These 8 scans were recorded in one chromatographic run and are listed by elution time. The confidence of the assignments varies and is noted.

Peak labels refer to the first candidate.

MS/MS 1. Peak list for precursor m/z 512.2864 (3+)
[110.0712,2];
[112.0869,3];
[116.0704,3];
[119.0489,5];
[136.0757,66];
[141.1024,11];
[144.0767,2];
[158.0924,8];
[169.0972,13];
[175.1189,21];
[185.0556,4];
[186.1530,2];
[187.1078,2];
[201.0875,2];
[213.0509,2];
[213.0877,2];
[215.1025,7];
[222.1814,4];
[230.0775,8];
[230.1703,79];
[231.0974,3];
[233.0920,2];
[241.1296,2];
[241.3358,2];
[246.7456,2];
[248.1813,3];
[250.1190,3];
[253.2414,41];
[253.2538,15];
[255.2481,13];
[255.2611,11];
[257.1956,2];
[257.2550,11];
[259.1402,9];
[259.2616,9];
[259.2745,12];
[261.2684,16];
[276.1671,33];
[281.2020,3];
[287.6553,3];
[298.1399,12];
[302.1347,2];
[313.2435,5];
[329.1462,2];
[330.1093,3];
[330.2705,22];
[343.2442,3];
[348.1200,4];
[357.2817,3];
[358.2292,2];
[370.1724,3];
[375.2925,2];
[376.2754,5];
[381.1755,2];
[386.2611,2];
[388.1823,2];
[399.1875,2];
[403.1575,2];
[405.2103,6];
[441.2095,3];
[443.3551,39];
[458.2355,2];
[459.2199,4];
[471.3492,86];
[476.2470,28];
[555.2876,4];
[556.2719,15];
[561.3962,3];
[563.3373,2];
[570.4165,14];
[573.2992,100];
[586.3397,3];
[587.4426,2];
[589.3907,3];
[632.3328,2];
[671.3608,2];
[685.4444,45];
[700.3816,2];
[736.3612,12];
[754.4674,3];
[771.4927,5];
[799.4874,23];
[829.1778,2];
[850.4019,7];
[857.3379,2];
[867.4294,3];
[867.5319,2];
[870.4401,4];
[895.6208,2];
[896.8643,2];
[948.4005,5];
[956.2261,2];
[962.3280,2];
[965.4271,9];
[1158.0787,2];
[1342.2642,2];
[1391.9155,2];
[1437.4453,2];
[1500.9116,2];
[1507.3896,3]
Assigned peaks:
- imm R-17, 112.0869
- imm Y, 136.0757
- internal-PA-28, 141.1024
- y1-17, 158.0924
- internal-PA, 169.0972
- y1, 175.1189
- internal-VD-28, 187.1078
- internal-AE, 201.0875
- internal-ET-18, 213.0877
- internal-VD, 215.1025
- internal-DN, 230.0775
- cleaved tag, 230.1703
- internal-ET, 231.0974
- y2-17, 259.1402
- y2, 276.1671
- internal-PAE, 298.1399
- internal-AET, 302.1347
- internal-VDN, 329.1462
- a1, 330.2705
- y3-17, 388.1823
- internal-PAET, 399.1875
- y3, 405.2103
- a2, 443.3551
- y4-18, 458.2355
- y4-17, 459.2199
- b2, 471.3492
- y4, 476.2470
- y5-18, 555.2876
- y5-17, 556.2719
- b3, 570.4165
- y5, 573.2992
- b4, 685.4444
- y6, 736.3612
- a5, 771.4927
- b5, 799.4874
- y7, 850.4019
- y8-17, 948.4005
- y8, 965.4271
First choice: K[TMT6plex]IVDNYPAETR (almost certain)
Precursor error: +1.3 ppm
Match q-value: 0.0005
Order taken from the database: K1-I2

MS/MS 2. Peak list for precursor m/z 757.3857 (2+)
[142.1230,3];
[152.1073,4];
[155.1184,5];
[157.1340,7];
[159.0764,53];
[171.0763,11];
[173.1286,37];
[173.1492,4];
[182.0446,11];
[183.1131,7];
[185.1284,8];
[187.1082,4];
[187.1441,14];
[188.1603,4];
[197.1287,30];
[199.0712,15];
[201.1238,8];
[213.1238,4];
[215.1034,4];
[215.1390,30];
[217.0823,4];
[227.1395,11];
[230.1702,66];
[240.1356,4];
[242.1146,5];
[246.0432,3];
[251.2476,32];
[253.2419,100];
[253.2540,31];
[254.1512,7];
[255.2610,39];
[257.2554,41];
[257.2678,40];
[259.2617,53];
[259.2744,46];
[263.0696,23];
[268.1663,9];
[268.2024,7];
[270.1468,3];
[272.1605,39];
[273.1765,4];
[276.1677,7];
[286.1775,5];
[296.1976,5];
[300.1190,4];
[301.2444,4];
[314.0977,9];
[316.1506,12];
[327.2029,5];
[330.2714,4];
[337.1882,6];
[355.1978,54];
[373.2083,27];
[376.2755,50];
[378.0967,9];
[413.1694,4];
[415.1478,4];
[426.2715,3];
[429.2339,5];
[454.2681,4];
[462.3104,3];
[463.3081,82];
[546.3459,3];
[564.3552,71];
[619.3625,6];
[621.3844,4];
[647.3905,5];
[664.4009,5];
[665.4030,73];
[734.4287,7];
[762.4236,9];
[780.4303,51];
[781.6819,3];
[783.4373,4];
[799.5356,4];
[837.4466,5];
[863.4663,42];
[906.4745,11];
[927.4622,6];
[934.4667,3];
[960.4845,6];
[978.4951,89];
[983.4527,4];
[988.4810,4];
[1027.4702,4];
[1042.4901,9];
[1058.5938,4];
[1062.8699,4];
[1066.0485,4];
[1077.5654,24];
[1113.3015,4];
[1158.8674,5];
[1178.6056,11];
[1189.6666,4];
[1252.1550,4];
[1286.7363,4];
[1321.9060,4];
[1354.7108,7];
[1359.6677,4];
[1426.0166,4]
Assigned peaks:
- b2, 159.0764
- cleaved tag, 230.1702
- b3-18, 254.1512
- internal-ALT-18, 268.1663
- b3, 272.1605
- internal-ALT, 286.1775
- internal-TVD, 316.1506
- b4-18, 355.1978
- b4, 373.2083
- y1, 376.2755
- internal-DM[Oxidation]D, 378.0967
- internal-LTVD, 429.2339
- b5-18, 454.2681
- y2, 463.3081
- y3-18, 546.3459
- y3, 564.3552
- y4-18, 647.3905
- y4, 665.4030
- y5-18, 762.4236
- y5, 780.4303
- y6-64, 863.4663
- y6, 927.4622
- y7-64, 978.4951
- y7, 1042.4901
- y8-64, 1077.5654
- y9-64, 1178.6056
First choice: SALTVDM[Oxidation]DTTSK[TMT6plex] (almost certain)
Precursor error: +1.6 ppm
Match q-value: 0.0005
Order taken from the database: S1-A2

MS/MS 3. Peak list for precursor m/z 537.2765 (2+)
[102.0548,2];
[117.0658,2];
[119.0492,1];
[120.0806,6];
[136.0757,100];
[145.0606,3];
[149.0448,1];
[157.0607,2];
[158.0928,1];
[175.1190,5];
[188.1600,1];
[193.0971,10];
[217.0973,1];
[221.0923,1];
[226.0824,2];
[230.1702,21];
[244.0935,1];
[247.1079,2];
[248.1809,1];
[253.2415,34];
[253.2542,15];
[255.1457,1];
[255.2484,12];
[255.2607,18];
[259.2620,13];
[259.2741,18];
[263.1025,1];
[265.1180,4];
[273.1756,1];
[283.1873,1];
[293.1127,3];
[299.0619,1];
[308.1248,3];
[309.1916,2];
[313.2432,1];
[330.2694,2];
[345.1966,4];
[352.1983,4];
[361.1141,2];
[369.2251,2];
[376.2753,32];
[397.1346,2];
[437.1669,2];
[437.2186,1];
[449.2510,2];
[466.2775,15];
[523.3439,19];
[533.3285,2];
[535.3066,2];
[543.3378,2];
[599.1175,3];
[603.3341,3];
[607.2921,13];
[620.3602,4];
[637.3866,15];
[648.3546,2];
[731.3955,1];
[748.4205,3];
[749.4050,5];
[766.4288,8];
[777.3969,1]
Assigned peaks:
- imm E, 102.0548
- a2, 117.0658
- imm F, 120.0806
- imm Y, 136.0757
- b2, 145.0606
- internal-GY-28, 193.0971
- internal-GY, 221.0923
- internal-EN-18, 226.0824
- cleaved tag, 230.1702
- internal-EN, 244.0935
- internal-YE-28, 265.1180
- internal-YE, 293.1127
- b3, 308.1248
- y1, 376.2753
- b4, 437.1669
- y2, 523.3439
- y3-17, 620.3602
- y3, 637.3866
- y4-18, 748.4205
- y4-17, 749.4050
- y4, 766.4288
First choice: SGYENFK[TMT6plex] (almost certain)
Precursor error: -0.7 ppm
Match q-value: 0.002
Order taken from the database: S1-G2

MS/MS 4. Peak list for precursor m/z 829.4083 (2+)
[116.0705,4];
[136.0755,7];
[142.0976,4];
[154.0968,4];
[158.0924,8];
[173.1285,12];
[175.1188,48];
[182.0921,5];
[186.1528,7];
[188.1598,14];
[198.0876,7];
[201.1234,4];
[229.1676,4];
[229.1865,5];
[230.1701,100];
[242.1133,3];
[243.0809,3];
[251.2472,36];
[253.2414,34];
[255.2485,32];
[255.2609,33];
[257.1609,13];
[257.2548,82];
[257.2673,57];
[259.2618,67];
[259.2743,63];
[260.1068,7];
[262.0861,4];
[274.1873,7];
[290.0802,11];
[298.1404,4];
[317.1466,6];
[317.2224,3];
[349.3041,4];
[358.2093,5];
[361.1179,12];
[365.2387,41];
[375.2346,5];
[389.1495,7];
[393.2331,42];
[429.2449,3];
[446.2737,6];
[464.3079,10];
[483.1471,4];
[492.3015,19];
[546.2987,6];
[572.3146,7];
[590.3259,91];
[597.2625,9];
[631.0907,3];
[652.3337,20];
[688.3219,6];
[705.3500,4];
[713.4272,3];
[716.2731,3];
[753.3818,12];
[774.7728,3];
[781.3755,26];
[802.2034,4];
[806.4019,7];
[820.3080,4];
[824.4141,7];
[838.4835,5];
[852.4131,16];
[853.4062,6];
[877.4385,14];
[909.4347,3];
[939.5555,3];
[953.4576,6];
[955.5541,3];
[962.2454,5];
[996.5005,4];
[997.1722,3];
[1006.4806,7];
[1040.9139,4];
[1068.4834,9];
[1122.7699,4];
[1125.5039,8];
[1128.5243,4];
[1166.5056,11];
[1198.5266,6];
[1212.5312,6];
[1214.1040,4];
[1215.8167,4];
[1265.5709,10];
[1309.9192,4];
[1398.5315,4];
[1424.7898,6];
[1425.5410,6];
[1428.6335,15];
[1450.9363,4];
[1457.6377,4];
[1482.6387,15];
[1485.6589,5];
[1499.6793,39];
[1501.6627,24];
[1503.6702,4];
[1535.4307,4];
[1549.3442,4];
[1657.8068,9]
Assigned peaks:
- imm Y, 136.0755
- y1-17, 158.0924
- y1, 175.1188
- cleaved tag, 230.1701
- y2-17, 257.1609
- y2, 274.1873
- internal-GSAT, 317.1466
- y3-17, 358.2093
- internal-C[Carbamidomethyl]EA, 361.1179
- a1, 365.2387
- y3, 375.2346
- internal-VC[Carbamidomethyl]E, 389.1495
- b1, 393.2331
- y4-17, 429.2449
- y4, 446.2737
- a2, 464.3079
- b2, 492.3015
- y6-18, 572.3146
- y6, 590.3259
- b3, 652.3337
- y7-17, 688.3219
- y7, 705.3500
- a4, 753.3818
- b4, 781.3755
- y8, 806.4019
- a5, 824.4141
- b5, 852.4131
- y9, 877.4385
- b6, 953.4576
- y10, 1006.4806
- b7, 1068.4834
- b8, 1125.5039
- y11, 1166.5056
- b9, 1212.5312
- y12, 1265.5709
- prec, 1657.8068
First choice: [TMT6plex]-YVC[Carbamidomethyl]EATDGSATVR (almost certain)
Precursor error: +2.4 ppm
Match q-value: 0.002
Order taken from the database: none

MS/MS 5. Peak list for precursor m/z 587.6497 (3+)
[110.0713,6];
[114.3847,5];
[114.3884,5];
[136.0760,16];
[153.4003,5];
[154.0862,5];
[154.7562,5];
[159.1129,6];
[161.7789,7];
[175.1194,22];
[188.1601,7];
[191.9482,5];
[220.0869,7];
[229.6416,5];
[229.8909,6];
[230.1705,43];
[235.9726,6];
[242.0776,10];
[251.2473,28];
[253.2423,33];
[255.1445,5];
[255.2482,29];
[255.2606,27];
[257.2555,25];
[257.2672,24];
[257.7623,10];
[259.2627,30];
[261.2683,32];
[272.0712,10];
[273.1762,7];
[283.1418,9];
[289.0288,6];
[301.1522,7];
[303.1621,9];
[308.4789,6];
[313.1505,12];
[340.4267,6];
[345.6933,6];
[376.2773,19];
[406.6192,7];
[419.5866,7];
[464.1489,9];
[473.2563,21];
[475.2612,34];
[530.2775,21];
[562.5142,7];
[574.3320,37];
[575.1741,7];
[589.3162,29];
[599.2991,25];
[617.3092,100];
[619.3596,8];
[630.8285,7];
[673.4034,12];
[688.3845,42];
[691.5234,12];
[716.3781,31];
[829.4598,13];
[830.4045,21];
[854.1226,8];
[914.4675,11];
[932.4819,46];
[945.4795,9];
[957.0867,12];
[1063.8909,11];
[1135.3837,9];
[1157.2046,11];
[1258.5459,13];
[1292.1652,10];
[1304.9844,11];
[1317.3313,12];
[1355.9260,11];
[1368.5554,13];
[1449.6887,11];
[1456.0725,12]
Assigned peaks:
- y1, 175.1194
- cleaved tag, 230.1705
- internal-VGGS, 301.1522
- b2, 473.2563
- y5, 475.2612
- b3, 530.2775
- y6, 574.3320
- a4, 589.3162
- b4-18, 599.2991
- b4, 617.3092
- y7, 673.4034
- a5, 688.3845
- b5, 716.3781
- b6, 829.4598
- y10-18, 914.4675
- y10, 932.4819
First choice: [TMT6plex]-NEGSVIN[Deamidated]GSVVGGSVR (highly likely)
Precursor error: +0.3 ppm
Order taken from the database: N1-E2, N7-S9, G12-V15

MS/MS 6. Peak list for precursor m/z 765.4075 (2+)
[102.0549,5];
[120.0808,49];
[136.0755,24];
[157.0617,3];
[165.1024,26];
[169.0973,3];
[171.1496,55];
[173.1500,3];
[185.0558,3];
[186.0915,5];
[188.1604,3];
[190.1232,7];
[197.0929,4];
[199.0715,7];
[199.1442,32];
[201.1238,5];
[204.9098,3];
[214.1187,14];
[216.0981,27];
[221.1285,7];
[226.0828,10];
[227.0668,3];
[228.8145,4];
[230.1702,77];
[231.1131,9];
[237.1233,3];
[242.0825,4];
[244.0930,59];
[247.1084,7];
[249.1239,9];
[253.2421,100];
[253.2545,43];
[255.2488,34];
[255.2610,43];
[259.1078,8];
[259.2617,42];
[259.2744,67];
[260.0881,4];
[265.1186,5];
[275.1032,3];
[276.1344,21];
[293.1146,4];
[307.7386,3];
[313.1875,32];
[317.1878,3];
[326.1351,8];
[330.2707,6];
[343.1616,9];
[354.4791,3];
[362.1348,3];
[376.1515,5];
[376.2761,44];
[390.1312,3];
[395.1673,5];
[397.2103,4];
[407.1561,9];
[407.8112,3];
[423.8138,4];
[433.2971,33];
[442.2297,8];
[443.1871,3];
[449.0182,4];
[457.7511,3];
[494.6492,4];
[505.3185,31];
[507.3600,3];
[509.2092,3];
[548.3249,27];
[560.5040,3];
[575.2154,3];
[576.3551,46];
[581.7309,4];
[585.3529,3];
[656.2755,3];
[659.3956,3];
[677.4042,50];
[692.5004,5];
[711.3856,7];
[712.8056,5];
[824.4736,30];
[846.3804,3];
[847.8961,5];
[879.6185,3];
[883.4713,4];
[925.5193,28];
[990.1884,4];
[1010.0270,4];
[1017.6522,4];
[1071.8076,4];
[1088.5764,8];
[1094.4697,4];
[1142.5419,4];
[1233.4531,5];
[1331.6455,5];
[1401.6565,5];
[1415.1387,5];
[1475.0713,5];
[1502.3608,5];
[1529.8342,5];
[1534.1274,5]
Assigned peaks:
- imm E, 102.0549
- imm F, 120.0808
- imm Y, 136.0755
- a2, 171.1496
- b2, 199.1442
- cleaved tag, 230.1702
- b3, 313.1875
- internal-VNE, 343.1616
- y1, 376.2761
- internal-NEY, 407.1561
- b4, 442.2297
- y2, 505.3185
- y3, 576.3551
- y4-18, 659.3956
- y4, 677.4042
- y5, 824.4736
- y6, 925.5193
- y7, 1088.5764
First choice: VVNEYTFTAEK[TMT6plex] (almost certain)
Precursor error: +1.9 ppm
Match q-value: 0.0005
Order taken from the database: none

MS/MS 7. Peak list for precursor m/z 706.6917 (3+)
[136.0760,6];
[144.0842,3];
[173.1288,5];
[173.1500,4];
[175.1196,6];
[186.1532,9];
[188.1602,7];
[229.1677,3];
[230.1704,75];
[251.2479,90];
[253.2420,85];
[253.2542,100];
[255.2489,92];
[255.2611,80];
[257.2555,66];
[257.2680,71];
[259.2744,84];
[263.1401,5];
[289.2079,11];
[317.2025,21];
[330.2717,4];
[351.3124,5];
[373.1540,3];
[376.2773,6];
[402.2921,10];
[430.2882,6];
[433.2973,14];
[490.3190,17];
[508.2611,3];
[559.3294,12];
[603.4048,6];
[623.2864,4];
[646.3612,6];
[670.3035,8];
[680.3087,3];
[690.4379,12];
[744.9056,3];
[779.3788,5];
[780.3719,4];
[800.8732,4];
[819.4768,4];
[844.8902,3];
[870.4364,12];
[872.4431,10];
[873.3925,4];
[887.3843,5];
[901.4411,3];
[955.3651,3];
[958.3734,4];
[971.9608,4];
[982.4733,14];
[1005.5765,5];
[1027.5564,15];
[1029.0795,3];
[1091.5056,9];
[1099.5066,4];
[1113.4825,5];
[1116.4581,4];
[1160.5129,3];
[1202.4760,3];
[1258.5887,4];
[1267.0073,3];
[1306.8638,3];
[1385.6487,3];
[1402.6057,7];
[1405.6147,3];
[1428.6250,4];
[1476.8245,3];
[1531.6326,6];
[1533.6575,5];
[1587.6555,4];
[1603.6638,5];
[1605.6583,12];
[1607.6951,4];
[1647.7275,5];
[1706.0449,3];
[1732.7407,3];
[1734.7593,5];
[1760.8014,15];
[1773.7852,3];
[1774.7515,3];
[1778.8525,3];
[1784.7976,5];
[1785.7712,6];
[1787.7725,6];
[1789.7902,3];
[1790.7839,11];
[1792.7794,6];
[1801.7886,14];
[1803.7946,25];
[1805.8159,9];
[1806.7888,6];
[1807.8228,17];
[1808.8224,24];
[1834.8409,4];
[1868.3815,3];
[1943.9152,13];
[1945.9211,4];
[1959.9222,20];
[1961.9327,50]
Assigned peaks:
- cleaved tag, 230.1704
- a1, 289.2079
- b1, 317.2025
- y1, 376.2773
- a2, 402.2921
- b2, 430.2882
- y2, 433.2973
- y3, 490.3190
- b3, 559.3294
- y4, 603.4048
- b4, 646.3612
- y5, 690.4379
- y13(2+), 780.3719
- y6, 819.4768
- y14(2+), 844.8902
- y15(2+), 901.4411
- y8, 1005.5765
- b8, 1113.4825
- y11, 1385.6487
- b11, 1428.6250
First choice: [TMT6plex]-SIESSENDSVESIGGK[TMT6plex] with a sodium ion in place of a proton (+21.982 Da); the site is not settled (about even)

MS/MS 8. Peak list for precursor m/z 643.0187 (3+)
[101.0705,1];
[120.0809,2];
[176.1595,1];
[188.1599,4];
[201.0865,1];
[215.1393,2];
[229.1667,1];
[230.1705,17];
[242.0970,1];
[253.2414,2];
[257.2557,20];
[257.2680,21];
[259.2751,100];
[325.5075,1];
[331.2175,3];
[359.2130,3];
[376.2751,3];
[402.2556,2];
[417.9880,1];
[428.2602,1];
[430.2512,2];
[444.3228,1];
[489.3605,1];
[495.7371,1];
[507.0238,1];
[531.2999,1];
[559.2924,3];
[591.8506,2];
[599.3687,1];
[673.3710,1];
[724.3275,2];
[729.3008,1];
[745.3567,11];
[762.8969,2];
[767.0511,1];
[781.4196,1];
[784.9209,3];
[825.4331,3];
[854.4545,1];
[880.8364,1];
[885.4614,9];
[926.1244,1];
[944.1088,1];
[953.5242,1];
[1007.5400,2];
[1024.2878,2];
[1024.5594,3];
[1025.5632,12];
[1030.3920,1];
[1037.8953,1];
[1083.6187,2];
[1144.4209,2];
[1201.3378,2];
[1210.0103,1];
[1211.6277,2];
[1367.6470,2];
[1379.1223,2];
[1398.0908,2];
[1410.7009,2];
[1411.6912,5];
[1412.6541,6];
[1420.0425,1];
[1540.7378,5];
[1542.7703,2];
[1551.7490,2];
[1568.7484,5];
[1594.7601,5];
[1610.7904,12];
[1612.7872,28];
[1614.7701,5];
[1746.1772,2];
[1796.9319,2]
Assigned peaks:
- imm Q, 101.0705
- cleaved tag, 230.1705
- a1, 331.2175
- b1, 359.2130
- y1, 376.2751
- a2, 402.2556
- b2, 430.2512
- y2, 489.3605
- a3, 531.2999
- b3, 559.2924
- y8(2+), 591.8506
- b5, 745.3567
- y12(2+), 784.9209
- y7, 1083.6187
First choice: [TMT6plex]-EAEADVTTLEQIK[TMT6plex] with a sodium ion in place of a proton (+21.982 Da); the site is not settled (about even)

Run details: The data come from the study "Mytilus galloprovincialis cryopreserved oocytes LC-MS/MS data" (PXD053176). Source organism: Mytilus galloprovincialis. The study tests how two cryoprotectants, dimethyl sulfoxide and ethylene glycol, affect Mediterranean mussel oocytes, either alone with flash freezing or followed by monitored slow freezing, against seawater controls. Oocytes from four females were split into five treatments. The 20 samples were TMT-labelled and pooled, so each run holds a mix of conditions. Proteolytic enzyme: trypsin. MS used: LTQ Orbitrap Elite.